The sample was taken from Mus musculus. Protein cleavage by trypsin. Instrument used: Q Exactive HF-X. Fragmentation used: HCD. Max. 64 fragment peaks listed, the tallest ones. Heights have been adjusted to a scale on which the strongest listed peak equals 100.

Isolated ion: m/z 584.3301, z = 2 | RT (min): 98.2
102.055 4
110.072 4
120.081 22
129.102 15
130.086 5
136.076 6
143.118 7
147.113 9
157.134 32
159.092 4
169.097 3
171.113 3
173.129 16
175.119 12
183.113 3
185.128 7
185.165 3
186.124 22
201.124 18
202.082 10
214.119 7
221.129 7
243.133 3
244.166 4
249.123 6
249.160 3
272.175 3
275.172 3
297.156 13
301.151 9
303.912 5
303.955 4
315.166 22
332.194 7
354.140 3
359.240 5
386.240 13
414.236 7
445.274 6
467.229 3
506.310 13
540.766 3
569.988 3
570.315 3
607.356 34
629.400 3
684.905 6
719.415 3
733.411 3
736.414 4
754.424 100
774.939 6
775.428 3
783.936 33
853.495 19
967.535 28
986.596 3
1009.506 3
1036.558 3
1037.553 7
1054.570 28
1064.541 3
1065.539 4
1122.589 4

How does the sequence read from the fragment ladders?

A neutral mass of 1166.646 Da follows from the precursor at m/z 584.3301 with charge 2+.

y ions, from the C-terminus, starting at water plus a proton (19.018):
y1 175.119: +156.101 = R
y3 359.240: +184.121 = a gap that fits A + L/I (order open)
y4 506.310: +147.070 = F
y5 607.356: +101.046 = T
y6 754.424: +147.068 = F
y7 853.495: +99.071 = V
y8 967.535: +114.040 = N
y9 1054.570: +87.035 = S
Final y -> MH+: 113.08 = L/I

Starting from a proton (1.007), the b series reads from the N-terminus:
b2 201.124: +200.117 = a gap that fits L/I + S, or T + V (order open)
b3 315.166: +114.042 = N
b4 414.236: +99.070 = V

Putting the steps together: LSNVFTF(184.121 Da)R. This is not a full sequence. L stands for leucine or isoleucine, which have the same mass.

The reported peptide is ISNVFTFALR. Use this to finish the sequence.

AL weighs 184.121, for the gap of 184.121.
Whole peptide: calculated 1166.645 Da, measured 1166.646.

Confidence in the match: 99%
What each peak is: 120.081: imm. F, 157.134: internal AL-28, 173.129: a2, 175.119: y1, 183.113: b2-18, 185.128: internal AL, 186.124: internal NV-28, 201.124: b2, 202.082: internal SN, 214.119: internal NV, 221.129: internal FT-28, 249.123: internal FT, 297.156: b3-18, 301.151: internal SNV, 315.166: b3, 359.240: y3, 386.240: a4, 414.236: b4, 467.229: internal FTFA, 506.310: y4, 607.356: y5, 736.414: y6-18, 754.424: y6, 853.495: y7, 967.535: y8, 1036.558: y9-18, 1054.570: y9